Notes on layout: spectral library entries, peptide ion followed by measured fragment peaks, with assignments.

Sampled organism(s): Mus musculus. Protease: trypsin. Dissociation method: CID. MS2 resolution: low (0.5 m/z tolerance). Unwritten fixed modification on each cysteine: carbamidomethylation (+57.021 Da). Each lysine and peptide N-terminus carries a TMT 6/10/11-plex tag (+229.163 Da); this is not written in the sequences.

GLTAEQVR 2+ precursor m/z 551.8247
158.1	4	?
175.0	17	y1
230.2	12	?
240.0	4	?
257.1	8	y2-NH3 or y4-H2O^2
258.1	3	?
259.2	2	?
277.6	5	?
287.0	12	b1
342.3	2	?
350.3	2	?
351.2	8	?
367.1	3	?
368.0	5	?
372.2	8	a2
384.1	5	y3-H2O
385.2	5	?
400.2	17	b2
402.2	59	y3
403.1	4	y3+i
415.1	3	?
457.2	3	?
464.6	3	?
483.2	3	b3-H2O
498.2	2	?
501.1	19	b3
502.1	3	b3+i
516.6	8	?
520.6	3	?
521.7	4	?
525.3	6	?
529.7	29	?
530.6	15	?
531.5	4	?
534.0	9	?
536.0	3	?
540.4	3	?
542.8	58	p-H2O^2
544.1	3	a4
545.7	6	?
572.2	30	b4
602.1	11	y5
673.1	6	?
701.3	100	b5
703.2	23	y6
704.2	2	y6+i
801.2	4	?
811.2	5	b6-H2O
816.2	8	y7
829.2	54	b6
830.3	13	b6+i
873.2	17	?
874.2	5	?
884.3	2	?
900.1	5	?
928.2	40	b7
929.3	6	b7+i
930.2	3	?
944.2	21	?
945.3	40	?
946.3	22	?
947.3	25	?
948.2	22	?
949.0	3	?
Certainty: 0.99